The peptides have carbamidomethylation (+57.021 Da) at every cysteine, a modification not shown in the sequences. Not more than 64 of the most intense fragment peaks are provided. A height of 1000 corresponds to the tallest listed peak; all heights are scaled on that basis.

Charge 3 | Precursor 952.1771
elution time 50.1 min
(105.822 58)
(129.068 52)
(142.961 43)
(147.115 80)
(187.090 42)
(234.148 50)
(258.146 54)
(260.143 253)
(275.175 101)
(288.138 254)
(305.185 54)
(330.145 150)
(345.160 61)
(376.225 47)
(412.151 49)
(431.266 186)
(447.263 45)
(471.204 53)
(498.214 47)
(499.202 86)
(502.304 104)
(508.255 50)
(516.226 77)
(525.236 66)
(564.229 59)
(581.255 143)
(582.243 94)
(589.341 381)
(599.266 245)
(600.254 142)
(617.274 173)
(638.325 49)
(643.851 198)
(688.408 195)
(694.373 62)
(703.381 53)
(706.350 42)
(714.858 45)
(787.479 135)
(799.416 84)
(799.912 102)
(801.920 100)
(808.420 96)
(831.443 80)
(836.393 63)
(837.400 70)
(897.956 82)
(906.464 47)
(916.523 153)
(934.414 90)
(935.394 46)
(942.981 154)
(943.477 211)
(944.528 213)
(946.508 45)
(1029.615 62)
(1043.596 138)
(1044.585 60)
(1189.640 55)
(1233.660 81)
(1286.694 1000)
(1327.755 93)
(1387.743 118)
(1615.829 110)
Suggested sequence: [-17.0265]-QGNELIISHGNGPQVGNLVLQQQAAASK
Chance of being right: 99%
Mods: cyclisation to pyroglutamate on the N-terminus
Calculated monoisotopic mass: 2853.4733 Da
Mass error: +12.7 ppm
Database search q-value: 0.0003
From protein: Carbamate kinase (arcC, A0AAW9JQ06)
Neutral mass: 2853.509 Da
Residues whose order the peaks leave open: Q1-E4, I7-Q14, G16-L18
Explained peaks: 147.115 (y1); 234.148 (y2); 305.185 (y3); 376.225 (y4); 412.151 (b4); 447.263 (y5); 508.255 (b10-NH3++); 525.236 (b5); 638.325 (b6); 703.381 (y7); 706.350 (b14-NH3++); 714.858 (b14++); 831.443 (y8); 897.956 (b18-NH3++); 906.464 (b18++); 944.528 (y9); 946.508 (parent-NH3+++); 1043.596 (y10); 1327.755 (y13)
Apparently also in the isolation window: TWGGNTPCLEVVSAGVQK [z=2] - 275.175 (y2); 288.138 (b2); 345.160 (b3); 431.266 (y4); 502.304 (y5); 516.226 (b5); 589.341 (y6); 617.274 (b6); 688.408 (y7); 787.479 (y8); 916.523 (y9); 1189.640 (y11); 1286.694 (y12); 1387.743 (y13); 1615.829 (y16)

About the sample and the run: Experimental condition: material: bacterial cells; medium: meat simulation medium; time: exponential growth phase. Enzymatic digestion was performed using trypsin. Acquisition details: instrument Q Exactive HF-X, fragmentation HCD.